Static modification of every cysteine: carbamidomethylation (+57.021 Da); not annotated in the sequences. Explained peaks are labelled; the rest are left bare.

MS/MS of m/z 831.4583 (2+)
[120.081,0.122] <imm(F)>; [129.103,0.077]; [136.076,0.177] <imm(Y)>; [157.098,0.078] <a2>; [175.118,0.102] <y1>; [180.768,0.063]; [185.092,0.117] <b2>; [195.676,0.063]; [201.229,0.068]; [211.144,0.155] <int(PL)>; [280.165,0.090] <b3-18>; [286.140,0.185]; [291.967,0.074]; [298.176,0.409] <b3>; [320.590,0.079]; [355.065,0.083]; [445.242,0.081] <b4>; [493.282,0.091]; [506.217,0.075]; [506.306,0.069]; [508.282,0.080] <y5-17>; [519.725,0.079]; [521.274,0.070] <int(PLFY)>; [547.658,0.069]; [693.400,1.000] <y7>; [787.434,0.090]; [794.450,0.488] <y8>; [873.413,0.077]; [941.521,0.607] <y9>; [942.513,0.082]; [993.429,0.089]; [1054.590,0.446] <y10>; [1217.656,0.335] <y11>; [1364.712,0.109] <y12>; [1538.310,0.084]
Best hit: SPLFYLFTPAPPGVR - 99%
Mods: none
Mass error: +2.6 ppm
Matched intensity: 75%
Cleavages seen: 8 of 14
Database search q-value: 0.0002
Protein: Uncharacterized protein (Tb09.211.3780, Q38DD1)
Protein positions: 337-351
Taxon: Trypanosoma brucei
Observed mass: 1660.902 Da

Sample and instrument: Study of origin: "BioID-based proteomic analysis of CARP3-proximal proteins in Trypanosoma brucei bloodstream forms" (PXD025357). Source species: Trypanosoma brucei. Experimental condition: material: cells; time: bloodstream form. Peptides were produced with trypsin as the protease. Instrument of acquisition: Q Exactive. Where isotope peaks gave a fragment's charge, it was converted to its singly charged m/z.